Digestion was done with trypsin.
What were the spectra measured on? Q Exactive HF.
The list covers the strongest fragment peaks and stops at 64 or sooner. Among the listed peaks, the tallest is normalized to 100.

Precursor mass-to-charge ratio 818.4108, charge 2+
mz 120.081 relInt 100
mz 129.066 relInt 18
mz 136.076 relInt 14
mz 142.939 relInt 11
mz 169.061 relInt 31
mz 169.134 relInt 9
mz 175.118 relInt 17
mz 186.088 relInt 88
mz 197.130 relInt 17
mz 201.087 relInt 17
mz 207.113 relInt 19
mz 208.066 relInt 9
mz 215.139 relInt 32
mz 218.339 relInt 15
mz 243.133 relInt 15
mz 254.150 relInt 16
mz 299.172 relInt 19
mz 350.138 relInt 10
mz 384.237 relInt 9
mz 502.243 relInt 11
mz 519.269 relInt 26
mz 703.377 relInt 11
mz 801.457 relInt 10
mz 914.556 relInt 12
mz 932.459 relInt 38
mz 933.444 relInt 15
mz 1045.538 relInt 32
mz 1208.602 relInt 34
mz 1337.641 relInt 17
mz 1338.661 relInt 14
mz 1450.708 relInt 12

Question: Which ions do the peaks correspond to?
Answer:
y1 +R: 175.118
y4 +SWA: 519.269
y6 +AI: 703.377
y8 +DN: 932.459
y9 +L: 1045.538
y10 +Y: 1208.602
y11 +E: 1337.641
y12 +L: 1450.708
b2 +GQ: 186.088
b3 +L: 299.172
b8: 933.444
y4-NH3: 502.243
b2-NH3: 169.061
int. LE-CO: 215.139
int. LE: 243.133
imm. Y: 136.076

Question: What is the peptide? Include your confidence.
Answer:
1) GQLEYLDNAISWAR: 99%

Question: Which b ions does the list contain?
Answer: b2, b3 and b8.

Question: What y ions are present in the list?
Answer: y1, y4, y6, y8, y9, y10, y11 and y12.